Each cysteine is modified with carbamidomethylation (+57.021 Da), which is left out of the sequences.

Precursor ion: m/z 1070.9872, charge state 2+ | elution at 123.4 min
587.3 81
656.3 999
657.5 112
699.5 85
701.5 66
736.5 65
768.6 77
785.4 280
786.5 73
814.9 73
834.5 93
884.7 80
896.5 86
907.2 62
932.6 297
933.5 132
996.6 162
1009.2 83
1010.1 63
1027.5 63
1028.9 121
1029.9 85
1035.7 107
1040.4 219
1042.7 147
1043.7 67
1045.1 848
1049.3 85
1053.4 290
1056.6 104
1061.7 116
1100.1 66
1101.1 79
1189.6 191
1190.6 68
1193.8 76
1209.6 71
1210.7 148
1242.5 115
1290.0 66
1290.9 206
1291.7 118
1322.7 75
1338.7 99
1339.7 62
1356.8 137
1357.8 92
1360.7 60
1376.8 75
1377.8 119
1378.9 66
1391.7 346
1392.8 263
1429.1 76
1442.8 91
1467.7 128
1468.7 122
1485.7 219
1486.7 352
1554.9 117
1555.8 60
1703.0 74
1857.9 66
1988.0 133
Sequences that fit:
#1 YFEFYTTQEFEPQFEK[Label:13C(6)15N(2)] (0.99)
Chemical formula: C97[13C]6H133N17[15N]2O31; Calculated monoisotopic mass: 2139.9557 Da; Mass error: +1.9 ppm; Explained intensity: 46%; Cleavages seen: 9 of 15; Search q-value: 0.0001; Protein: Ribonucleoside-diphosphate reductase (nrdE, A0A0H3KF30); Position in protein: 545-560; Species: Staphylococcus aureus; Measured neutral mass: 2139.960 Da
Explained peaks: 656.3: y5; 785.4: y6 +E; 932.6: y7 +F; 1061.7: y8 +E; 1189.6: y9 +Q; 1290.9: y10 +T; 1391.7: y11 +T; 1554.9: y12 +Y; 587.3: b4; 1209.6: b9; 1356.8: b10 +F; 1485.7: b11 +E; 1857.9: b14 +PQF; 768.6: y6-NH3; 907.2: y14-H2O(2+); 1338.7: b10-H2O; 1467.7: b11-H2O; 657.5: y5 isotope; 786.5: y6 isotope; 933.5: y7 isotope; 1190.6: y9 isotope; 1357.8: b10 isotope; 1392.8: y11 isotope; 1555.8: y12 isotope

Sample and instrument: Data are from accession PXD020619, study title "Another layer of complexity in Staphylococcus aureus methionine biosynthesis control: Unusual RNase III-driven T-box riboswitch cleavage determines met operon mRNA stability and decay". Material from Staphylococcus aureus subsp. aureus str. Newman was analysed. Digestion enzyme: trypsin. Fragmented using CID. The fragment scans are low resolution (about ±0.5 m/z).